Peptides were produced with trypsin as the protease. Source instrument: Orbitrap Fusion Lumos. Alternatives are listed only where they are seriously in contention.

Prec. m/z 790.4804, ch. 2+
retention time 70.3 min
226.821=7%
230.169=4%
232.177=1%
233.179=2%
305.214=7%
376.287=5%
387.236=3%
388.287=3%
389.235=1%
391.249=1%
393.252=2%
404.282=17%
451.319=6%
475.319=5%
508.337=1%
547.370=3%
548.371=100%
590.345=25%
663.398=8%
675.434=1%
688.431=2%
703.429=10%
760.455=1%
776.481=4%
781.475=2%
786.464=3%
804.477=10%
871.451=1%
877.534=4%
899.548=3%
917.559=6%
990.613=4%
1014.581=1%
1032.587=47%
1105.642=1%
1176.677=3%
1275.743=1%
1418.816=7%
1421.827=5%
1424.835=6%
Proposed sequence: [TMTpro]-VADITLDPK[TMTpro]
Reliability: 0.99
Explained intensity: 84%
Bonds covered: 8 of 8
Fragment annotation: 548.37 y(2); 1032.59 b(7); 590.35 b(3); 404.28 b(1); 703.43 b(4); 804.48 b(5); 663.40 y(3); 305.21 cleaved tag; 917.56 b(6); 451.32 y(1); 475.32 b(2); 376.29 a(1); 990.61 y(6); 877.53 y(5); 776.48 y(4); 1176.68 y(8); 899.55 b(6)-18; 786.46 b(5)-18; 781.48 precursor-18(2+); 1014.58 b(7)-18; 1105.64 y(7); 675.43 a(4)